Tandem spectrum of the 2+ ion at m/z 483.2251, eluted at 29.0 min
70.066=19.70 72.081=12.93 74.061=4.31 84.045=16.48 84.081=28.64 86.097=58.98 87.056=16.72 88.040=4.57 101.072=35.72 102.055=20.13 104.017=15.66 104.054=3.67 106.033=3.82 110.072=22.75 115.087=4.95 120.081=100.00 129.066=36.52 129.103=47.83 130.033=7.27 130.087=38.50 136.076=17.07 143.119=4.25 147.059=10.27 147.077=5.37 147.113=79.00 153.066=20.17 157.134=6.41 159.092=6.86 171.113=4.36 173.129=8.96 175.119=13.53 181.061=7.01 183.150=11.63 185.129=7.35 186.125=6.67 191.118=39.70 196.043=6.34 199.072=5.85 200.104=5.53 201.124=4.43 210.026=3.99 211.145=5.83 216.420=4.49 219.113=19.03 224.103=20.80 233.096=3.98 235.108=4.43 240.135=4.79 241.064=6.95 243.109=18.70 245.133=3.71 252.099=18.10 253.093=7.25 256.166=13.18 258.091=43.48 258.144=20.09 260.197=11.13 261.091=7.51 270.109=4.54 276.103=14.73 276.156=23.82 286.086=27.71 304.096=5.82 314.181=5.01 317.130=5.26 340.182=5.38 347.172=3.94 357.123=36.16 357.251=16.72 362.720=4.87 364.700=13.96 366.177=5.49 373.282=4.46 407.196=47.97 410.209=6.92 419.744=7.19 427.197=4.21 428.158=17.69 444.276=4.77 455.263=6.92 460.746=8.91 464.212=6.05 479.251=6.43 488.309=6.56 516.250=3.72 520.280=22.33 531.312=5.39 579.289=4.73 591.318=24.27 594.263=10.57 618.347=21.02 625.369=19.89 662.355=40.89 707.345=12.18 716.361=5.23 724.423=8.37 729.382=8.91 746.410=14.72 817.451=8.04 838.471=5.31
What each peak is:
- Imm-E-H2O, 84.045
- Imm-K-NH3, 84.081
- Imm-L/I, 86.097
- a1, 102.055
- Imm-M, 104.054
- y1-H2O, 129.103
- y1-NH3, 130.087
- y1, 147.113
- internal AAI, 256.166
- y2-H2O, 258.144
- a2, 276.103
- y2, 276.156
- b2-H2O, 286.086
- b2, 304.096
- internal C[Propionamide]AA, 317.130
- b3-H2O, 357.123
- y3, 407.196
- b4-H2O, 428.158
- y4, 520.280
- y5, 591.318
- y6, 662.355
Putative peptide: EC[Propionamide]AAIMEK
Estimated probability: 75%

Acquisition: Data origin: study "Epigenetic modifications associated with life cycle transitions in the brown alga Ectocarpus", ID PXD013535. The sample was taken from Ectocarpus siliculosus. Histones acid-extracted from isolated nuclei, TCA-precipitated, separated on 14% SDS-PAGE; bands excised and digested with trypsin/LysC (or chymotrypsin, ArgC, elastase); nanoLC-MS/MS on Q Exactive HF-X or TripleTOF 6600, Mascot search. Sample details: strain: Ec32; material: histones from isolated nuclei; extract: acid-extracted histones, SDS-PAGE gel band, protease digest. Digest: trypsin. Spectra from Q Exactive HF-X, fragmentation method HCD.